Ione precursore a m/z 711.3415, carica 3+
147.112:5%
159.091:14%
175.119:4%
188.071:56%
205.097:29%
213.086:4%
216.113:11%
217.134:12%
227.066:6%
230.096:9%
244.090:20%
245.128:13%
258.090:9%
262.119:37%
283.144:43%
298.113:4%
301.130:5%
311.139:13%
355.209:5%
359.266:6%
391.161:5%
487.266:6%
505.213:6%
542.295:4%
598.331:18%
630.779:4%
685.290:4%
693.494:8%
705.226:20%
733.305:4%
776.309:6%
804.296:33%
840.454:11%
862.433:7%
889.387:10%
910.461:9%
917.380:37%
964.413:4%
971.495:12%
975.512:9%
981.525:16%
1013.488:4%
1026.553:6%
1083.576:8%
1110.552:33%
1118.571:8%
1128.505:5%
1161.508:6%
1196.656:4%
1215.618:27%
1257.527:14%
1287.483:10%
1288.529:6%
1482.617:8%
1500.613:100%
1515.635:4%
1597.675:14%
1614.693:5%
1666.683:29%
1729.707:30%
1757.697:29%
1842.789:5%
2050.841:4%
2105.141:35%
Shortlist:
1. HYEC(cam)DVLPFMEIGSVAHK (90%)
Modifications: carbamidomethylation on C4; Monoisotopic mass: 2130.9867 Da; Precursor error: +7.5 ppm; From protein: Protein wntless homolog (Wls, Q6P689); Position in protein: 176-193; Protein's organism: Rattus norvegicus; Observed mass: 2131.003 Da
Peak annotations: 917.380 is b7, 804.296 is b6, 1215.618 is y11, 705.226 is b5, 598.331 is y6, 971.495 is y9, 840.454 is y8, 889.387 is b15^2, 1118.571 is y10, 505.213 is PFME internal, 1161.508 is b9, 355.209 is y3, 301.130 is b2, 147.112 is y1
Likely co-fragmented peptide: DQFESHLRDC(cam)PDPC(cam)IGW (3+), giving 205.097 is y1, 244.090 is b2, 262.119 is y2, 391.161 is b3, 1128.505 is b9, 1288.529 is b10, 1500.613 is b12, 1597.675 is b13, 1757.697 is b14

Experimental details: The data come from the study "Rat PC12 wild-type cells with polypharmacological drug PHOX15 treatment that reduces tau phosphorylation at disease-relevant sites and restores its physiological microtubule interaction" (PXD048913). Species: Rattus norvegicus. The study tests whether the 2-phenyloxazole compound PHOX15, which inhibits tau aggregation and the tau kinases GSK3β and Cdk5, changes protein levels and phosphorylation in neuronal cells. Neuronally differentiated rat PC12 cells were treated with PHOX15 or DMSO carrier and analysed by label-free proteomics and TiO2-enriched phosphoproteomics. Proteins were proteolysed with trypsin. MS used: Q Exactive.